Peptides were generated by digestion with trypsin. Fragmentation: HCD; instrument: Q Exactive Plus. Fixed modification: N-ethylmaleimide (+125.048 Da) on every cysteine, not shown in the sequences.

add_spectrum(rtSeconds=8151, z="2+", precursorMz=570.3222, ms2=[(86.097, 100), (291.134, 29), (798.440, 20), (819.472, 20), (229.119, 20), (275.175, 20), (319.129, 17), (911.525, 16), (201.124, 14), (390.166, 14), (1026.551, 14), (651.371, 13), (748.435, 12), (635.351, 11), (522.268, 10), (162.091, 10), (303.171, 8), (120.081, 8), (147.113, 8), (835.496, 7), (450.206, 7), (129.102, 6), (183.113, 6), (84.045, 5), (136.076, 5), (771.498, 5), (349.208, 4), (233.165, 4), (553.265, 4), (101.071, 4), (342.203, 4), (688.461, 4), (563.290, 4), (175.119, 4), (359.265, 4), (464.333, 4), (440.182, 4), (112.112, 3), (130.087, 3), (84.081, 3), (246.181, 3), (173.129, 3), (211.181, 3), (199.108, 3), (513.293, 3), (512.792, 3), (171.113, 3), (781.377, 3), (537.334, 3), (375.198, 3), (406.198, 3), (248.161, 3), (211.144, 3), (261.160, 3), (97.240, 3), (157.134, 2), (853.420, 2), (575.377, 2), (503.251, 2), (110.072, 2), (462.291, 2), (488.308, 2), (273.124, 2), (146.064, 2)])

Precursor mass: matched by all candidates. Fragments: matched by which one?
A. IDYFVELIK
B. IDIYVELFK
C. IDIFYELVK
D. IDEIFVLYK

C, sequence IDIFYELVK. Count of matched b and y ions: 4 for A, 6 for B, 11 for C and 4 for D.

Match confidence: 99%
Peak assignments:
Imm-E-H2O: 84.045
Imm-K-NH3: 84.081
Imm-L/I: 86.097
Imm-F: 120.081
y1-H2O: 129.102
y1-NH3: 130.087
Imm-Y: 136.076
y1: 147.113
a2: 201.124
b2: 229.119
internal IF-CO: 233.165
y2: 246.181
internal IF: 261.160
b3: 342.203
y3: 359.265
internal YEL: 406.198
internal FYE: 440.182
y4: 488.308
internal IFYE: 553.265
y5: 651.371
b6: 781.377
y6: 798.440
y7: 911.525
y8: 1026.551